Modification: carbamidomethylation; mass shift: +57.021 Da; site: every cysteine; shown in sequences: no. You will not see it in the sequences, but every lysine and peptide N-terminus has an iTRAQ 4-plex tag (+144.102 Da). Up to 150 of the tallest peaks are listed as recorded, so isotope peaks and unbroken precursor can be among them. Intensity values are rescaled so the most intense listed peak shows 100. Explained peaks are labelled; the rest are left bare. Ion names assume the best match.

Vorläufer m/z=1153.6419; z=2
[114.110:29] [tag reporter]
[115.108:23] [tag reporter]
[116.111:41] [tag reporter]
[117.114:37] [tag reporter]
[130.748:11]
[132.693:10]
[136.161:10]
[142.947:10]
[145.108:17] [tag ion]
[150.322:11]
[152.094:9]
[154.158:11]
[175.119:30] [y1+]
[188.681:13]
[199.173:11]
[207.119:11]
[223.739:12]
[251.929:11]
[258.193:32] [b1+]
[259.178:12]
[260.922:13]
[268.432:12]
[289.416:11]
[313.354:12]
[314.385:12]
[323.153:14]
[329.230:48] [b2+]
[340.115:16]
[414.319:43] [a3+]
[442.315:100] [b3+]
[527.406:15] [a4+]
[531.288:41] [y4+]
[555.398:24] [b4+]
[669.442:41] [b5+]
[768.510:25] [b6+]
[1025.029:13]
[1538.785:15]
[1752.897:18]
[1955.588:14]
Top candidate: LALLNVATQGVHLWDLQDR, probability 90%
Chemical formula: C101[13C]3H168N29[15N]O29
Theoretical neutral mass: 2305.2664 Da
Mass error: +1.2 ppm
Backbone bonds with an ion: 8 of 18
Organism: Mus musculus
Order not fixed by the main ion series: A7-D15, L16-D18

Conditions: Material from Mus musculus was analysed. Experimental condition: material: sperm; itraq mix: Cmtm4 knockout and wild type. Protease for the digest: trypsin. Measured on Q Exactive.